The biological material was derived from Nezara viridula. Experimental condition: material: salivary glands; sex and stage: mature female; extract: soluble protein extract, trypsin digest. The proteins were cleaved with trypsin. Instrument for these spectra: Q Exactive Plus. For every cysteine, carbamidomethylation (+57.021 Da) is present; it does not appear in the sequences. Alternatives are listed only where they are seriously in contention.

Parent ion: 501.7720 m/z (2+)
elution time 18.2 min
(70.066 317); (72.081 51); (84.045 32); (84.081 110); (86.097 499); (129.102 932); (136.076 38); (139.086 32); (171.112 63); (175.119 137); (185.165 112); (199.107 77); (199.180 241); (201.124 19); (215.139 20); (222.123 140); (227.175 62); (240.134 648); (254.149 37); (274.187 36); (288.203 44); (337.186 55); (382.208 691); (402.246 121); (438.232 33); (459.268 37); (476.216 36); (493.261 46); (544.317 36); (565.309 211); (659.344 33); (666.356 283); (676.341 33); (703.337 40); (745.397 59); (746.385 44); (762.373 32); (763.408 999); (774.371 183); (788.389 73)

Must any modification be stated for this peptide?
Yes. To report: cyclisation to pyroglutamate on the N-terminus.

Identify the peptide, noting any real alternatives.
[Gln->pyro-Glu]-QKPTYNIR [high]

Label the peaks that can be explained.
70.066: immonium P; 84.045: a1; 84.081: immonium K-NH3; 86.097: immonium L/I; 136.076: immonium Y; 171.112: internal PT-CO; 175.119: y1; 199.107: internal PT; 222.123: b2-H2O; 240.134: b2; 288.203: y2; 337.186: b3; 382.208: y6^2+; 402.246: y3; 438.232: b4; 476.216: internal PTYN; 493.261: prec-NH3^2+; 565.309: y4; 666.356: y5; 745.397: y6-H2O; 746.385: y6-NH3; 763.408: y6

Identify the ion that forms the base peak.
m/z 763.408 is due to y6, that is, the last 6 residues (PTYNIR), charge 1+.

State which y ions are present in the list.
y1, y2, y3, y4, y5 and y6.

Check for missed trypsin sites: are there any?
No missed sites.

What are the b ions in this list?
b2, b3 and b4.